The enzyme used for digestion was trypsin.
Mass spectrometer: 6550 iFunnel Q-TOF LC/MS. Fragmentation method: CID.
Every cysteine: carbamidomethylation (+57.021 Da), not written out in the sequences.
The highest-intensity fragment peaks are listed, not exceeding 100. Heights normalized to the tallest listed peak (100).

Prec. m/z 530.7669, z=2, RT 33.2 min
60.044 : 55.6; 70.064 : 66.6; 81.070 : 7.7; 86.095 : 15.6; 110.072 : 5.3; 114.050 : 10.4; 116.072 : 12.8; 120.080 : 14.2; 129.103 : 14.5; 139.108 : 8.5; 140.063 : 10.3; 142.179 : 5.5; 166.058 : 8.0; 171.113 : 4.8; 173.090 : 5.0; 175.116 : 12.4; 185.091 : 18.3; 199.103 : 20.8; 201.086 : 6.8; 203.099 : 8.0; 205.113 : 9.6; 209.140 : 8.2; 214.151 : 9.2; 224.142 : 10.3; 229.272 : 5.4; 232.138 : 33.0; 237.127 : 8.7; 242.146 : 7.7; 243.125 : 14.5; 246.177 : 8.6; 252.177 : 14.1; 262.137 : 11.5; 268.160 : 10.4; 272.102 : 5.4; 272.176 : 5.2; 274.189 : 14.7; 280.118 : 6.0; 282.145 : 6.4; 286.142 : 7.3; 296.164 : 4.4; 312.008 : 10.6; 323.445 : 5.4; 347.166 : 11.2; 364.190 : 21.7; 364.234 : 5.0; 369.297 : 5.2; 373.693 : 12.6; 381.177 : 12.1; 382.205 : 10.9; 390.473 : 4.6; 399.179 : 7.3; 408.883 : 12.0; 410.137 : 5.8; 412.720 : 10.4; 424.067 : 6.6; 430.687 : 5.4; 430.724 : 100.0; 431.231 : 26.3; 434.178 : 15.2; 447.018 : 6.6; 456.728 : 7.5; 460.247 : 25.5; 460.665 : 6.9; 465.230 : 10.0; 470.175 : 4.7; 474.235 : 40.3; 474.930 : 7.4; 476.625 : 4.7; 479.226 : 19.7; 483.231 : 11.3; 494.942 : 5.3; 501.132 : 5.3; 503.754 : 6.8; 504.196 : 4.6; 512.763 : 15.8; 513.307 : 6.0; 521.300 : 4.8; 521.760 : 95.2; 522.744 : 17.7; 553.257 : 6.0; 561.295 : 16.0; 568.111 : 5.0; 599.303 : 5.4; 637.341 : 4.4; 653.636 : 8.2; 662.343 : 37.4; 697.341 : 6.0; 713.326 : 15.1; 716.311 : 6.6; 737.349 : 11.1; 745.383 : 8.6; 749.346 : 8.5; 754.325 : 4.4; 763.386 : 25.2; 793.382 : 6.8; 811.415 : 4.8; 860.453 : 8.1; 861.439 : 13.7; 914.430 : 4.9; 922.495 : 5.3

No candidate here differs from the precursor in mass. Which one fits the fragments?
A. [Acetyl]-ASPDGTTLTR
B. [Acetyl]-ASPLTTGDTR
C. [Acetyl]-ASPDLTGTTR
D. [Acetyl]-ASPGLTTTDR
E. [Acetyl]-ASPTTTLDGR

Answer: E

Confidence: 99%
Ion assignments:
175.116  y1
232.138  y2
347.166  y3
460.247  y4
561.295  y5
662.343  y6
763.386  y7
382.205  y7^2
860.453  y8
430.724  y8^2
474.235  y9^2
201.086  b2
399.179  b4
745.383  y7-H2O
465.230  y9-H2O^2
381.177  b4-H2O
173.090  a2
521.760  precursor-H2O^2
185.091  int SP
203.099  int TT
60.044  immonium S
70.064  immonium P
86.095  immonium L/I